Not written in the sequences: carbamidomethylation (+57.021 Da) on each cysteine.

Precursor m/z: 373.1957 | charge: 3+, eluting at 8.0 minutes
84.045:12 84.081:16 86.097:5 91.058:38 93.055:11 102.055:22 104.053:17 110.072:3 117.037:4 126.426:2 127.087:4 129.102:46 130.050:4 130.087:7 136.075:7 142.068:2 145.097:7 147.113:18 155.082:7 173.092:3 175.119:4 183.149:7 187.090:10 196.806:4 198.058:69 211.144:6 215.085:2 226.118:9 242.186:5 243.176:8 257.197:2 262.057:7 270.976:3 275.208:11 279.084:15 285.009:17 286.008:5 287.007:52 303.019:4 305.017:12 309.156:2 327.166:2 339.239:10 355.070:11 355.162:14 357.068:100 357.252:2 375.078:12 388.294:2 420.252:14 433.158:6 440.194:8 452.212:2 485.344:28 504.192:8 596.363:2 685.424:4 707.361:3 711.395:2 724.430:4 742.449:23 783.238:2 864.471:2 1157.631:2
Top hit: MM[+15.9949]PGAEPLKK - uncertain or M[+15.9949]MPGAEPLKK - uncertain
Source protein: Fatty acid synthase subunit beta (SMACR_00840, A0A8S8ZKQ6)
Measured neutral mass: 1116.565 Da
Peak assignments for the leading candidate: [(129.102, "y1-H2O"), (485.344, "y4"), (742.449, "y7"), (102.055, "imm. E"), (147.113, "y1"), (104.053, "imm. M"), (84.081, "imm. K-NH3"), (279.084, "b2"), (420.252, "y8²⁺"), (355.162, "internal-PGAE"), (84.045, "imm. E-H2O"), (275.208, "y2"), (339.239, "internal-PLK"), (226.118, "internal-PGA"), (504.192, "b5"), (243.176, "y4²⁺"), (440.194, "b5-CH4SO"), (130.087, "y1-NH3"), (433.158, "b4"), (86.097, "imm. L/I"), (685.424, "y6"), (724.430, "y7-H2O"), (257.197, "y2-H2O"), (388.294, "y3"), (452.212, "internal-PGAEP"), (215.085, "b2-CH4SO")]

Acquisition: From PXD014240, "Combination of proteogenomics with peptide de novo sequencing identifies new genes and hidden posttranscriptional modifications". The sample was prepared from Sordaria macrospora. Sample conditions: strain: R19027 (wild type); genotype: wild type; genome: PRJNA391581; material: mycelium; time: 7 days; medium: BMM liquid medium; method: trypsin digestion, pH 8. Proteolysis: trypsin.